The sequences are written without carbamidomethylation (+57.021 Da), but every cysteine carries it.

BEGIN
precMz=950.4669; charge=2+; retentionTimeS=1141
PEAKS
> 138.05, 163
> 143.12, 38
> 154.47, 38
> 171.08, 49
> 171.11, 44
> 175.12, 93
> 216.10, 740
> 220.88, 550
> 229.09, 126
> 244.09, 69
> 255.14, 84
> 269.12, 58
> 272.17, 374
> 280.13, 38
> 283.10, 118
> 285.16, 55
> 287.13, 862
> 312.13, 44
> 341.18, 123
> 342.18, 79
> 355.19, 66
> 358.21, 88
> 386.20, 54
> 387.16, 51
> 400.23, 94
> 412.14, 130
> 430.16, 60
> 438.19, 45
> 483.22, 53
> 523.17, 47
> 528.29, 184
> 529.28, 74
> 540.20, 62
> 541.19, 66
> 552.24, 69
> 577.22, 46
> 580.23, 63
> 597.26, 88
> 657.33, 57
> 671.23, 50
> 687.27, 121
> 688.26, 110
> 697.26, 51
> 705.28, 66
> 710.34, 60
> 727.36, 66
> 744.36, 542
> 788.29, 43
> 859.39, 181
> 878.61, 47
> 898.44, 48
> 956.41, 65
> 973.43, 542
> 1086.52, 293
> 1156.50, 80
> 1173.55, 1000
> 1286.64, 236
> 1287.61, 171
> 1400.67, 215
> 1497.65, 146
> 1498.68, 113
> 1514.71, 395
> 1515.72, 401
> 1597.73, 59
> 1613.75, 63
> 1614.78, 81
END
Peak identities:
175.12  y1
272.17  y2
400.23  y3
528.29  y4
657.33  y5
744.36  y6
859.39  y7
973.43  y8
1086.52  y9
1173.55  y10
1286.64  y11
1400.67  y12
1514.71  y13
216.10  b2
287.13  b3
386.20  b4
255.14  y2-NH3
956.41  y8-NH3
269.12  b3-H2O
483.22  b5-NH3
597.26  b6-NH3
710.34  b7-NH3
358.21  a4
143.12  int(AV-CO)
171.11  int(AV)
229.09  int(NN)
285.16  int(NAV)
342.18  int(NNL)
1515.72  y13+i
Peptide: TNAVNNLSINDSEQQPR (99%)
Mass error: +5.8 ppm | Share of listed intensity explained: 68% | Source protein: Single-stranded nucleic acid-binding protein (SBP1, P10080) | Residues: 9-25 | Protein's organism: Saccharomyces cerevisiae

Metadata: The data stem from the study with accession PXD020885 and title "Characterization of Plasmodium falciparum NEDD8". The origin of the sample is Saccharomyces cerevisiae. Sample details: strain: BY4741; material: anti-HA immunoprecipitate of cell lysate; genotype: rub1 deletion expressing HA-tagged P. falciparum NEDD8; treatment: anti-HA immunoprecipitation; medium: YPD; extract: in-gel tryptic digest. The protease here was trypsin. Setup: Q Exactive HF, HCD.